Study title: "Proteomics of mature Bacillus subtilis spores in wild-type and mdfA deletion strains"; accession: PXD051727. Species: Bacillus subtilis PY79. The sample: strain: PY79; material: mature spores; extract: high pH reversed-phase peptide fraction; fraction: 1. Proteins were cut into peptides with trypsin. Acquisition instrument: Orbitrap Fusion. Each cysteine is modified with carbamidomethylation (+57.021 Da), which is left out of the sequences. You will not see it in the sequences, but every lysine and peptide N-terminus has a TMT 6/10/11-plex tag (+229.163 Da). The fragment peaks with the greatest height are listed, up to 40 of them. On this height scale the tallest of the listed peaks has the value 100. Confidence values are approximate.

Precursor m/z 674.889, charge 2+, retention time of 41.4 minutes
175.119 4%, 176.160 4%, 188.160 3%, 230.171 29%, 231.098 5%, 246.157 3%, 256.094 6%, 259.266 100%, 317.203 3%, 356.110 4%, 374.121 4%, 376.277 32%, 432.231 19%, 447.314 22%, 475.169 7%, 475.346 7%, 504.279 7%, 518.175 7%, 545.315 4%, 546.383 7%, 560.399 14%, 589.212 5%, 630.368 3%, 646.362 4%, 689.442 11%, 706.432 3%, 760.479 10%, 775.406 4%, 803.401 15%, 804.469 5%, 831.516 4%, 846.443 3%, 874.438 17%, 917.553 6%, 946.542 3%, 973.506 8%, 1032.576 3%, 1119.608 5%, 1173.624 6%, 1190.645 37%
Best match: SDIEEAVK
Assignment confidence: confident, 99%
Formula: C53[13C]8H103N11[15N]2O20
Theoretical neutral mass: 1347.7651 Da
Explained intensity: 37%
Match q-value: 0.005
Organism: Bacillus subtilis
Precursor neutral mass: 1347.763 Da
Cleavage: one end was not made by the enzyme
Order taken from the database: none
Interpreted peaks: tag ion (230.171); b1 (317.203); y1 (376.277); b2 (432.231); y2 (475.346); b3 (545.315); y3 (546.383); a5 (775.406); b5 (803.401); y5 (804.469); a6 (846.443); b6 (874.438); y6 (917.553); b7 (973.506); y7 (1032.576)